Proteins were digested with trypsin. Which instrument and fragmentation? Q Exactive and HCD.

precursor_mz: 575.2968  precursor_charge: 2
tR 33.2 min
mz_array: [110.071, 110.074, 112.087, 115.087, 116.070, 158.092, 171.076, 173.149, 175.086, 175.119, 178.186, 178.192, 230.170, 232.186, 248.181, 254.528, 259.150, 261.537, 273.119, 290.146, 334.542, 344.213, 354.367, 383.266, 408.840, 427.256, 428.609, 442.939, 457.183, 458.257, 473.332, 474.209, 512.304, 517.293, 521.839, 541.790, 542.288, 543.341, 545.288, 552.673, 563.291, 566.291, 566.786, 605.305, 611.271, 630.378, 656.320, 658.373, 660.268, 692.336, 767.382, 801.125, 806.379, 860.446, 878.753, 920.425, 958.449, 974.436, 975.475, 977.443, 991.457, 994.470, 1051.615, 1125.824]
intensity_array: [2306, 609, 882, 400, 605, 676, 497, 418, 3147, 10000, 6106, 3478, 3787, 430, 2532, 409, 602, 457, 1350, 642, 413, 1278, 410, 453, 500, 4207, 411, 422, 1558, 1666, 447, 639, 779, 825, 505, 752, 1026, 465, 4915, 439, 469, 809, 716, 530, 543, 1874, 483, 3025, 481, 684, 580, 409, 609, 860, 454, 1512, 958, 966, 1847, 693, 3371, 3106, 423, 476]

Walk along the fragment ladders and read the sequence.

The precursor has m/z 575.2968 and charge 2+, which gives a neutral mass of 1148.579 Da.

y ions read from the C-terminal end; the starting point is water plus a proton (19.018):
y1 175.119: +156.101 = R
y2 290.146: +115.027 = D
y? 605.305: +315.159 = a stretch of undetermined residues
y? 692.336: +87.031 = S
y? 806.379: +114.043 = N
Step from the last y ion to MH+: 343.21 = N with the terminal +229.16

b ladder, starting at 1.007 for a proton, read from the N-terminus:
b1 344.213: +343.206 = N with the terminal +229.16
b2 458.257: +114.044 = N
b3 545.288: +87.031 = S
b4 658.373: +113.085 = L/I
b? 860.446: +202.073 = perhaps A + M, or D + S (order unknown)
b? 975.475: +115.029 = D
From the final b ion to the full peptide (MH+, water subtracted): 156.10 = R

The steps fix [TMT6plex]-NNSL<gap 202.073>DR, where a mass stands for residues that they leave open. Mass does not tell L from I, so L stands for either.

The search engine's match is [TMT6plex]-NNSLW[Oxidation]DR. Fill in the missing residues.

The gap of 202.073 is W[Oxidation], calculated 202.074.
Total: 1148.578 Da calculated, 1148.579 Da from the precursor.

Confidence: good, 90%
Ion assignments: 175.119 -> y1 | 290.146 -> y2 | 605.305 -> y4 | 692.336 -> y5 | 806.379 -> y6 | 344.213 -> b1 | 458.257 -> b2 | 545.288 -> b3 | 658.373 -> b4 | 860.446 -> b5 | 975.475 -> b6 | 158.092 -> y1-NH3 | 273.119 -> y2-NH3 | 474.209 -> y3-H2O | 958.449 -> b6-NH3 | 517.293 -> a3 | 630.378 -> a4 | 566.291 -> precursor-H2O^2 | 566.786 -> precursor-NH3^2 | 112.087 -> imm R-NH3 | 230.170 -> tag ion